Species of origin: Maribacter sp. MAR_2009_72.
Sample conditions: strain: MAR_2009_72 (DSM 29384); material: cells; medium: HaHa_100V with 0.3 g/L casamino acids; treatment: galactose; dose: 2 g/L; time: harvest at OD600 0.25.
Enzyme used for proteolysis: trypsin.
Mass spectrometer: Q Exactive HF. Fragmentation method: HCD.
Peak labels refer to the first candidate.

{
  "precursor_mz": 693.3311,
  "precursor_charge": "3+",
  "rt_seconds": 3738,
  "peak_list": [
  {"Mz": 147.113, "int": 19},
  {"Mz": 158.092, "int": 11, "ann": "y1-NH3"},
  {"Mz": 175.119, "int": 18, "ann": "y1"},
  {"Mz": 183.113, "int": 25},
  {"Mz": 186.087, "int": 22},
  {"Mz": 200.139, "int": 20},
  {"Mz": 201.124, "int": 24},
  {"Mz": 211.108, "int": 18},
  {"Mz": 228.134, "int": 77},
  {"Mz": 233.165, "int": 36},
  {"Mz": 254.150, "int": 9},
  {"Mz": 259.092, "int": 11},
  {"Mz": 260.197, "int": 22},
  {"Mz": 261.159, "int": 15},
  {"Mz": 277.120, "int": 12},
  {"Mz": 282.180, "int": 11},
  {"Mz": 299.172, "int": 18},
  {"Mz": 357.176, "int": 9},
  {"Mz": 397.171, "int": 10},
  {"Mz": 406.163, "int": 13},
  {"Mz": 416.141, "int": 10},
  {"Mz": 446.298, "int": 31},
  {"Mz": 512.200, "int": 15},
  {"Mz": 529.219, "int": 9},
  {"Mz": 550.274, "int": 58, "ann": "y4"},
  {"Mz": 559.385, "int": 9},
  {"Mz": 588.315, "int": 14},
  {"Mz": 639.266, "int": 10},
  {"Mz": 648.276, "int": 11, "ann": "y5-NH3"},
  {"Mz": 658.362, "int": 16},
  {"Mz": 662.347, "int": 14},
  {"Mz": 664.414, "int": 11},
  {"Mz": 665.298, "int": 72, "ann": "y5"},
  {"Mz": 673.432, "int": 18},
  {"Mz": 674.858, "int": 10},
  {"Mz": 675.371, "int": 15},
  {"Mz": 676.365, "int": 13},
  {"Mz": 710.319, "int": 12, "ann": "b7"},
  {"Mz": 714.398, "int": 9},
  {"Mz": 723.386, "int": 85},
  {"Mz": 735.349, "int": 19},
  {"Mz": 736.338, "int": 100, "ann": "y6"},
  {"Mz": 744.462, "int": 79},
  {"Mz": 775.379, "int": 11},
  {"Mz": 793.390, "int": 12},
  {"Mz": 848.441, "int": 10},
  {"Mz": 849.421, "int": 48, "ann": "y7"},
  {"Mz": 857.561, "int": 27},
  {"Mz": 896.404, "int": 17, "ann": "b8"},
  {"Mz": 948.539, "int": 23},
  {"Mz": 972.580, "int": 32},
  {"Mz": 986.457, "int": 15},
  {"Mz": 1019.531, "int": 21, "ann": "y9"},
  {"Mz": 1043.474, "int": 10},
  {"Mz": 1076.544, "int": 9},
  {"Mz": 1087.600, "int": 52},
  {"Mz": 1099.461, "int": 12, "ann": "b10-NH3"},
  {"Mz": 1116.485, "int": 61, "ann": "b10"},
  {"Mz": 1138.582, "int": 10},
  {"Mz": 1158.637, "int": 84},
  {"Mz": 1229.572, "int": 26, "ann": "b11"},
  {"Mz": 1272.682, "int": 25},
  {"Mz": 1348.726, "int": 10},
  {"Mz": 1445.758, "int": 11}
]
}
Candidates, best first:
- ASVNSHNWYGLLAN(+0.98)FNNR	95%
PTMs: deamidation on N14
Calculated mass: 2076.9766 Da
Share of listed intensity explained: 30%
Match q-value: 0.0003
Observed mass: 2076.971 Da